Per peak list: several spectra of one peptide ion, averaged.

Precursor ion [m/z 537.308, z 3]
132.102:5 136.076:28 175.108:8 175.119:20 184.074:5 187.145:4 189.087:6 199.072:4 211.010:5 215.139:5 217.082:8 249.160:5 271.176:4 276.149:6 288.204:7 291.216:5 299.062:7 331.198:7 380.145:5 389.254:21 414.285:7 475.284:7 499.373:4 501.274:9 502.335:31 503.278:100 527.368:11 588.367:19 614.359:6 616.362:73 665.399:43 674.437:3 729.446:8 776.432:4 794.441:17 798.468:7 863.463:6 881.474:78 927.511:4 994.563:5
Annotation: y1+ = 175.119, y2+ = 288.204, y3+ = 389.254, y4+ = 502.335, y5+ = 665.399, y6+ = 794.441, y7+ = 881.474, y8+ = 994.563, b1+ = 276.149, b3+ = 503.278, b4+ = 616.362, b5+ = 729.446, y2-NH3+ = 271.176, y6-H2O+ = 776.432, y7-H2O+ = 863.463, b6-H2O+ = 798.468, b7-H2O+ = 927.511, a3+ = 475.284, a4+ = 588.367, internal-LT-CO = 187.145, internal-SE-CO = 189.087, internal-SE-H2O = 199.072, internal-LT = 215.139, internal-SE = 217.082, internal-SEY = 380.145, Y immonium = 136.076
First choice: (itraq4)-MLNILSEYLTLR
Match probability: 99%
Mods: an iTRAQ 4-plex tag on the N-terminus
Formula: C70[13C]3H124N17[15N]O20S
Calculated monoisotopic mass: 1608.9031 Da
Bond coverage: 10 of 11

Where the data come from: Sample: Plasmodium falciparum. Fragmentation = HCD.